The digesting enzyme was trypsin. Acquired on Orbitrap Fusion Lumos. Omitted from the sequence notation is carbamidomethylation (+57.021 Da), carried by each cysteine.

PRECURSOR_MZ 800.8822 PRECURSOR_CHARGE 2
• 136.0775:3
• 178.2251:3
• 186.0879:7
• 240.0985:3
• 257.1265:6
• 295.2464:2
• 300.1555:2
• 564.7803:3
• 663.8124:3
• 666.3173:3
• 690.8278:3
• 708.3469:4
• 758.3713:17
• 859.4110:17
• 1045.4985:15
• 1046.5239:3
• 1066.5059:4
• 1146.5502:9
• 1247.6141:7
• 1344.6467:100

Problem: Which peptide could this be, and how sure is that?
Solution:
1. NAAPTTWTPEDLER - 99%

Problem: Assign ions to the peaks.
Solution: 1344.65: y11+ | 758.37: y6+ | 859.41: y7+ | 1045.50: y8+ | 1146.55: y9+ | 186.09: b2+ | 257.13: b3+ | 708.35: y12++ | 240.10: b3-NH3+ | 300.16: internal PTT

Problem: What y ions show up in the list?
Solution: y6, y7, y8, y9, y11 and y12.

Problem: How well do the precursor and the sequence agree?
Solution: Error in ppm: -1.9 (calculated m/z 800.8837).